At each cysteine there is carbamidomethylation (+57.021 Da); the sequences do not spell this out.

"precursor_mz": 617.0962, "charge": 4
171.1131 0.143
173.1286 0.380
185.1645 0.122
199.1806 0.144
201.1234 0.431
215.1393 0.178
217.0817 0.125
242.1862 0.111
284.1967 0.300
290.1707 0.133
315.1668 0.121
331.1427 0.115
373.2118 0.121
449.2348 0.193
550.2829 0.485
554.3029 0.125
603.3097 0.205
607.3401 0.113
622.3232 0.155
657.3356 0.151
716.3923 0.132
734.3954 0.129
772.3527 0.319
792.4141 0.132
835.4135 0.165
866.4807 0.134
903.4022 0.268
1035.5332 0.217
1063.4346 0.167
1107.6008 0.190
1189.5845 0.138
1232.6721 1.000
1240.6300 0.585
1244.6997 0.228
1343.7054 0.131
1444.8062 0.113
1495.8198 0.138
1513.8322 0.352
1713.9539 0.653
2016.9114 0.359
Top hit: GIILKPNLEEHLSSISIATSNTK
How sure: 0.90
Mods: none | Formula: C108H185N29O36 | Calculated mass: 2464.3537 Da | Backbone bonds with an ion: 7 of 22 | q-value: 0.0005 | Observed mass: 2464.356 Da | Order not fixed by the main ion series: G1-I2, L4-H11, L12-S13, S14-S16, I17-A18, S20-K23
Peak assignments: b2+ 171.1131; b3+ 284.1967; y4+ 449.2348; y5+ 550.2829; y6-H2O+ 603.3097; y7-H2O+ 716.3923; y7+ 734.3954; b16++ 866.4807; b11+ 1244.6997; b13+ 1444.8062; b14-H2O+ 1513.8322; b16-H2O+ 1713.9539

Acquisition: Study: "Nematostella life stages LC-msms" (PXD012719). The specimen is from Nematostella vectensis. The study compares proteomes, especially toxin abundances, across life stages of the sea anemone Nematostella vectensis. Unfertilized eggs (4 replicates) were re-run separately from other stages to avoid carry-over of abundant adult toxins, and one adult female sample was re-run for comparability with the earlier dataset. enzyme=trypsin. The instrument in this experiment was Q Exactive. Fragments with a clear isotope pattern were recalculated as singly charged ions.